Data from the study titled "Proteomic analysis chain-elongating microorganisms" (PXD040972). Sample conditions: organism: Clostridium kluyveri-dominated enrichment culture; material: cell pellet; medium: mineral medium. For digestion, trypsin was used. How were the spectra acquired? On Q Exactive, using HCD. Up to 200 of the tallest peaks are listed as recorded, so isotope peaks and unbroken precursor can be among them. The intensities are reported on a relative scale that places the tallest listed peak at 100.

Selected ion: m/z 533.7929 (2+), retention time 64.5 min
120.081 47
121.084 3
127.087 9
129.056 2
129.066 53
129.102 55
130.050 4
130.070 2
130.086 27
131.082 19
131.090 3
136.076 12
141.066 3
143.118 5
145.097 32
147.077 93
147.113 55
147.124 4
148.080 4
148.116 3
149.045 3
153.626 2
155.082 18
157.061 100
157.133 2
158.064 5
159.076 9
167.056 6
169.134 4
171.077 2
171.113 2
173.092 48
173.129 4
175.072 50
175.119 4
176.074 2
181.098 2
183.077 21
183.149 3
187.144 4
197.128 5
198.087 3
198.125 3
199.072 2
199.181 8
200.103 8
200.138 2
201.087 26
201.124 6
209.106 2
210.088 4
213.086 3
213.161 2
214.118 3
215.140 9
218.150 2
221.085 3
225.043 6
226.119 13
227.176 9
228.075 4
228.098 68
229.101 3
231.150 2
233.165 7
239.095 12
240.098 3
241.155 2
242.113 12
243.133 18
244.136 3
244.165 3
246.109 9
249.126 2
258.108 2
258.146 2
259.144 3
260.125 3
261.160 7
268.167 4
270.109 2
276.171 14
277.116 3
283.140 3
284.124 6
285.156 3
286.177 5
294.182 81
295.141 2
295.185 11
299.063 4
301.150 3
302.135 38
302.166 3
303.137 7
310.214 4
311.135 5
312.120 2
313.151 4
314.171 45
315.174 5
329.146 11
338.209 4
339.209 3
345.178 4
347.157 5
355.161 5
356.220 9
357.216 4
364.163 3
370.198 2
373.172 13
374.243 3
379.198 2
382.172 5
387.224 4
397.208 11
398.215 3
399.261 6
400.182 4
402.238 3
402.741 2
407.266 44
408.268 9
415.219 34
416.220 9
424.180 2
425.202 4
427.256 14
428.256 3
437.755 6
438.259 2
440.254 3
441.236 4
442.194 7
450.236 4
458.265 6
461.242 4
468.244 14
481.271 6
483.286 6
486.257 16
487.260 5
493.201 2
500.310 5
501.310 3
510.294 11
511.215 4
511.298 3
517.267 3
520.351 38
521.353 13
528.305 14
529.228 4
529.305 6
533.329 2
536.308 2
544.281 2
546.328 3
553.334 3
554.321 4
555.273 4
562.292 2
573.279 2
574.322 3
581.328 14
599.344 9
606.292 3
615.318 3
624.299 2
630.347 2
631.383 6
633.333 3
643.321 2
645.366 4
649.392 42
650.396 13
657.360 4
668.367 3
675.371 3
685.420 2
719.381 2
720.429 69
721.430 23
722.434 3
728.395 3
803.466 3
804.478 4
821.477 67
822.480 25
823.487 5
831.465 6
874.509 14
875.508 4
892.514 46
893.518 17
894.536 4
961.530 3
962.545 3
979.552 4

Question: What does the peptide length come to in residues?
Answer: Peptide length = 10 residues.

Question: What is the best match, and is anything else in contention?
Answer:
1. SSATAELLFK (99%)

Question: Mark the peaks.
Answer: 157.061 b2-18 | 147.077 a2 | 294.182 y2 | 720.429 y6 | 228.098 b3-18 | 821.477 y7 | 129.102 y1-18 | 147.113 y1 | 175.072 b2 | 173.092 internal AT | 120.081 immonium F | 892.514 y8 | 314.171 internal AEL | 407.266 y3 | 649.392 y5 | 302.135 internal TAE | 520.351 y4 | 415.219 internal TAEL | 145.097 internal AT-28 | 130.086 y1-17 | 201.087 internal AE | 822.480 y7 M+1 | 721.430 y6 M+1 | 183.077 internal AE-18 | 131.082 internal SA-28 | 155.082 internal AT-18 | 243.133 internal EL | 893.518 y8 M+1 | 276.171 y2-18 | 427.256 internal AELL | 874.509 y8-18 | 521.353 y4 M+1 | 373.172 internal ATAE | 650.396 y5 M+1 | 242.113 internal SAT-18 | 329.146 b4-18 | 295.185 y2 M+1 | 356.220 internal ELL | 408.268 y3 M+1 | 227.176 internal LL | 416.220 internal TAEL M+1 | 159.076 internal SA | 215.140 internal EL-28 | 246.109 b3 | 199.181 internal LL-28 | 233.165 internal LF-28 | 303.137 internal TAE M+1 | 261.160 internal LF | 631.383 y5-18 | 437.755 y8-18^2+ | 284.124 internal TAE-18 | 481.271 y9-18^2+ | 158.064 b2-18 M+1 | 315.174 internal AEL M+1 | 823.487 y7 M+2 | 347.157 b4 | 400.182 b5-18 | 148.080 a2 M+1 | 338.209 internal ELL-18 | 875.508 y8-18 M+1 | 979.552 y9 | 529.228 b6-18 | 722.434 y6 M+2 | 229.101 b3-18 M+1 | 148.116 y1 M+1 | 428.256 internal AELL M+1 | 141.066 internal SA-18 | 961.530 y9-18 | 260.125 internal SAT | 402.238 y7-18^2+ | 374.243 internal LLF | 131.090 y1-17 M+1 | 803.466 y7-18 | 121.084 immonium F M+1 | 244.136 internal EL M+1 | 438.259 y8-18^2+ M+1 | 176.074 b2 M+1 | 402.741 y7-18^2+ M+1

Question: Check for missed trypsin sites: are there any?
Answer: No, none.

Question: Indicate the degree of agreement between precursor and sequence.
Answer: The computed m/z is 533.7926; the error is therefore +0.6 ppm.